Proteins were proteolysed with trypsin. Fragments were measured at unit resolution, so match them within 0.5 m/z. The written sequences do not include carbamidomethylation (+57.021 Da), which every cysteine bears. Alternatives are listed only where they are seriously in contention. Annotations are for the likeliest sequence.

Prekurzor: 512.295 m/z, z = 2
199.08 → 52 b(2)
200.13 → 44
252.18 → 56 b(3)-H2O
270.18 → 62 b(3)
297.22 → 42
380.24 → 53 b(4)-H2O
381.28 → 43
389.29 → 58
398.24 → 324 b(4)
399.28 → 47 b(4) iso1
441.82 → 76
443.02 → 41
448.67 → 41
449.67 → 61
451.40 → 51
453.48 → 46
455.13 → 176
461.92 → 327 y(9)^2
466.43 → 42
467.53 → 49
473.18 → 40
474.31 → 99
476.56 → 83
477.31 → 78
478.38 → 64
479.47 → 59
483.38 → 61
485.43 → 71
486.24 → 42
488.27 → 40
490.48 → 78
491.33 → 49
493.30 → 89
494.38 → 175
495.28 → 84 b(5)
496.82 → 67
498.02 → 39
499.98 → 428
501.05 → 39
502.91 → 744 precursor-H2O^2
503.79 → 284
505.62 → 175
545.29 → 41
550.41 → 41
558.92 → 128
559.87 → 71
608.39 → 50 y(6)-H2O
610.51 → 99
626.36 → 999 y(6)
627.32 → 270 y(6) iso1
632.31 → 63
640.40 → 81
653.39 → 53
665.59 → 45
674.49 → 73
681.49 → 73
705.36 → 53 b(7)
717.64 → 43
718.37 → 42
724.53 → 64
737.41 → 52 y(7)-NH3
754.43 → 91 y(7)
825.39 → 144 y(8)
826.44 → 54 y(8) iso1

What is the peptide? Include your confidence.
TPAQPPLTAK 0.99